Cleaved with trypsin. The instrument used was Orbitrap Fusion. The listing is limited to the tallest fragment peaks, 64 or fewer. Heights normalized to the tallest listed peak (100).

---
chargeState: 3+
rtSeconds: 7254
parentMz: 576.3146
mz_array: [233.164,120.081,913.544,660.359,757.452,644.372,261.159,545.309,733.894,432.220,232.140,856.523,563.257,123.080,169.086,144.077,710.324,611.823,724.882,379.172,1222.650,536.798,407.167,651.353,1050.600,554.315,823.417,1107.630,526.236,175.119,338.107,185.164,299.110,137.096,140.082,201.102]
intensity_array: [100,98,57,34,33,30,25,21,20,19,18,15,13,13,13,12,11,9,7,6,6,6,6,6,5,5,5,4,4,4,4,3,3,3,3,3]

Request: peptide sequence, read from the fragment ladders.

A neutral mass of 1725.922 Da follows from the precursor at m/z 576.3146 with charge 3+.

From the C-terminus, the y series, with water plus one proton (19.018) as its origin:
y1 175.119: +156.101 = R
y2 232.140: +57.021 = G
y4 432.220: +200.080 = a gap consistent with A + E, or C + P
y5 545.309: +113.089 = L/I
y6 644.372: +99.063 = V
y7 757.452: +113.080 = L/I
y8 856.523: +99.071 = V
y9 913.544: +57.021 = G
y10 1050.600: +137.056 = H
y11 1107.630: +57.030 = G
y12 1222.650: +115.020 = D
Difference between MH+ and the last y ion: 504.28 = unidentified residues

Result: [gap 504.28]DGHGVLVL[gap 200.080]GR, incomplete where a mass is shown. Mass does not tell L from I, so L stands for either.

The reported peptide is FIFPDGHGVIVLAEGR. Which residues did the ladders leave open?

FIFP accounts for the 504.28 gap (calc. 504.274).
AE accounts for the 200.080 gap (calc. 200.080).
Calculated mass 1725.920 Da; observed 1725.922 Da.

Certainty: confident
Fragment ions:
m/z 120.081: F immonium
m/z 175.119: y1
m/z 232.140: y2
m/z 233.164: a2
m/z 261.159: b2
m/z 407.167: PDGH internal
m/z 432.220: y4
m/z 545.309: y5
m/z 554.315: y11++
m/z 563.257: PDGHGV internal
m/z 611.823: y12++
m/z 644.372: y6
m/z 651.353: y13-H2O++
m/z 660.359: y13++
m/z 724.882: y14-H2O++
m/z 733.894: y14++
m/z 757.452: y7
m/z 856.523: y8
m/z 913.544: y9
m/z 1050.600: y10
m/z 1107.630: y11
m/z 1222.650: y12